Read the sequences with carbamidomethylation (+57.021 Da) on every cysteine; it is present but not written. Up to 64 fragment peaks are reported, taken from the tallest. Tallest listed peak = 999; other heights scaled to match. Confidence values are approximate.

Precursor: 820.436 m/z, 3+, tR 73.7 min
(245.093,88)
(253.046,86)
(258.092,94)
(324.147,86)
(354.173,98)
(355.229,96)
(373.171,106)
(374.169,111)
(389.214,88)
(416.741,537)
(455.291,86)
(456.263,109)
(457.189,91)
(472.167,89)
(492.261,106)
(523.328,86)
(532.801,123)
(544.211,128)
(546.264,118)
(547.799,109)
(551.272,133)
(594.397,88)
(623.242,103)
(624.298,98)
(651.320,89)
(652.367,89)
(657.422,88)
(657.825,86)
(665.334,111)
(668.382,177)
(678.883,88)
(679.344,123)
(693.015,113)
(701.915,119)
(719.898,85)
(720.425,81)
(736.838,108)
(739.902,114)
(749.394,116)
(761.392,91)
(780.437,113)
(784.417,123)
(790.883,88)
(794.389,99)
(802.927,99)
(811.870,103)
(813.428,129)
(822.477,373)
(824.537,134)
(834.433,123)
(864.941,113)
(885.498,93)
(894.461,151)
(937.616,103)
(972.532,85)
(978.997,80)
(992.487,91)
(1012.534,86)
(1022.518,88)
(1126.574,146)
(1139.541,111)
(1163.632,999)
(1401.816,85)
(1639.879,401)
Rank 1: RLPHLTNPYAVAMTSYALANAGK
Match probability: 60%
Measured neutral mass: 2458.286 Da
Ion assignments: 1163.632 [b10], 416.741 [b7²⁺], 894.461 [y9], 1126.574 [y11], 456.263 [b8-H2O²⁺], 389.214 [y4]

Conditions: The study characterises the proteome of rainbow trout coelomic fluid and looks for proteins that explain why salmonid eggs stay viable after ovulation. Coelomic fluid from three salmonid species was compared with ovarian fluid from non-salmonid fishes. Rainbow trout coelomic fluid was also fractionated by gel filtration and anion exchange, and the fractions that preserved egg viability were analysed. Digestion was done with trypsin. Instrument for these spectra: timsTOF Pro.